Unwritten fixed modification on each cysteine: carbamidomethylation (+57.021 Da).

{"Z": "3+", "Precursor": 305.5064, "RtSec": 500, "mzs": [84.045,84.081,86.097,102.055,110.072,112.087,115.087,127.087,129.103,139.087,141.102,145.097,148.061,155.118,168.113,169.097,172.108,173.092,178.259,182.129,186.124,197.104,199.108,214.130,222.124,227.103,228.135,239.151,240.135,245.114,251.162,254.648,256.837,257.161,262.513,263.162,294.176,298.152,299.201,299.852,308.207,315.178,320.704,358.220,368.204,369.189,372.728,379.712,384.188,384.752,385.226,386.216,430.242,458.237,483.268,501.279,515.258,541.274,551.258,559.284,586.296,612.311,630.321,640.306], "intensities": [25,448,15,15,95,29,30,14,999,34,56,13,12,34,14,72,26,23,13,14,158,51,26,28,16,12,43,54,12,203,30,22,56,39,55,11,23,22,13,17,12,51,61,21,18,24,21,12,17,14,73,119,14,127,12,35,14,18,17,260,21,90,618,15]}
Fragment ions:
129.10: a2+
630.32: y6+
84.08: immonium K-NH3
559.28: y5+
245.11: y2+
186.12: internal GK
458.24: y4+
386.22: internal ATGR
612.31: y6-H2O+
315.18: internal TGR
257.16: internal GKA
139.09: b2-H2O+
112.09: immonium R-NH3
214.13: internal GR
84.05: immonium E-H2O
173.09: internal AT
541.27: y5-H2O+
384.19: y3-NH3+
102.06: immonium E
145.10: internal AT-CO
379.71: y7++
227.10: y2-H2O+
148.06: y1+
Hits: {"VGKATGRPE": "99%"}
Modifications: none; Chemical formula: C38H67N13O13; Mass error: -0.8 ppm; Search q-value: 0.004; Taxon: Homo sapiens; Measured neutral mass: 913.497 Da; Residues whose order the peaks leave open: V1-G2, G6-R7

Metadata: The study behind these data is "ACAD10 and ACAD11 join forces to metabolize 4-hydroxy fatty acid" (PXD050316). organism=Homo sapiens. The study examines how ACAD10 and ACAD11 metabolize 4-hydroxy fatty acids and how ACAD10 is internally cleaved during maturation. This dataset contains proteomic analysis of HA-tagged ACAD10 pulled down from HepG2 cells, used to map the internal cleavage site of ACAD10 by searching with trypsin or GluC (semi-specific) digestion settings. The sample: material: cell lysate affinity pull-down; extract: anti-HA pull-down. Digestion was done with Glu-C. Peptides were fragmented with HCD and the spectra were recorded on Orbitrap Fusion Lumos.